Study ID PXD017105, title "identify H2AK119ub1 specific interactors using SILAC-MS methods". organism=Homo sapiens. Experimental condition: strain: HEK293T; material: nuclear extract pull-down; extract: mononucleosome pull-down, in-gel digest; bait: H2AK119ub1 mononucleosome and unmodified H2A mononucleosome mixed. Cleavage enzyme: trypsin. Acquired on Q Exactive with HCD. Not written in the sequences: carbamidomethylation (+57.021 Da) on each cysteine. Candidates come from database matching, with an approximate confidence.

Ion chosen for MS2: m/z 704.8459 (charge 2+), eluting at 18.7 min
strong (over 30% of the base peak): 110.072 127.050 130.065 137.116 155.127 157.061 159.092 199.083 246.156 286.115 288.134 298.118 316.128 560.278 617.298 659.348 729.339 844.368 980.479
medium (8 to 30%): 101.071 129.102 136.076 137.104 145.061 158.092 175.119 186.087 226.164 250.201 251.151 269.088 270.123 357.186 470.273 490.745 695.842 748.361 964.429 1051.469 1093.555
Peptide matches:
#1 EWLK(+8.01)DTCGANAK(+8.01)	99%
Mods: a heavy SILAC label on K4 and a heavy SILAC label on K12
Chemical formula: C47[13C]12H93N13[15N]4O20S
Calculated mass: 1407.6787 Da
Intensity explained: 43%
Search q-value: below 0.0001
From protein: Barrier-to-autointegration factor (BANF1, O75531)
Position in protein: 61-72
Order not fixed by the main ion series: E1-W2, T6-N10
Peak identities:
137.116 → y1-H2O
155.127 → y1
159.092 → imm. W
226.164 → y2
288.134 → a2
298.118 → b2-H2O
316.128 → b2
490.745 → y9++
695.842 → prec-H2O++
729.339 → y7
844.368 → y8
980.479 → y9
1051.469 → b9-H2O
1093.555 → y10